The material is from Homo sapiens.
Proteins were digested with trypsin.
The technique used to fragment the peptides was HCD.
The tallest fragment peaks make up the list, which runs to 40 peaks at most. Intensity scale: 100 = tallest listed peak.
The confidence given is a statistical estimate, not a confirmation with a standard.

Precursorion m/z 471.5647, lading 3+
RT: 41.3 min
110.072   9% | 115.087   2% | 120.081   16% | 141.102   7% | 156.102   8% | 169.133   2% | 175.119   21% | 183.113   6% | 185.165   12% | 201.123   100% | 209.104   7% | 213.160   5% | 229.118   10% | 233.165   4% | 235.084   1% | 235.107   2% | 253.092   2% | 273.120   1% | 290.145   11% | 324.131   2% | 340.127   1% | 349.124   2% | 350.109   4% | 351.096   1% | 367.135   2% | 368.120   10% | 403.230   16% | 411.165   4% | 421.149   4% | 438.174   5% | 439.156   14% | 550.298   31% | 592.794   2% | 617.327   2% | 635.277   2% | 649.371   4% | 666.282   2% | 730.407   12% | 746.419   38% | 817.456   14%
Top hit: DIN[+0.9840]DHAPVFLDR (confidence 99%)
Intensity explained: 77%; Taxon: Homo sapiens; Neutral mass: 1411.672 Da
Assignments: H immonium (110.072); F immonium (120.081); y(1) (175.119); a(2) (201.123); HA internal (209.104); b(2) (229.118); DH internal (253.092); y(2)-NH3 (273.120); y(2) (290.145); DHA internal (324.131); N[+0.9840]DH internal (368.120); y(3) (403.230); N[+0.9840]DHA internal (439.156); y(4) (550.298); y(10)++ (592.794); y(5) (649.371); y(6) (746.419); y(7) (817.456)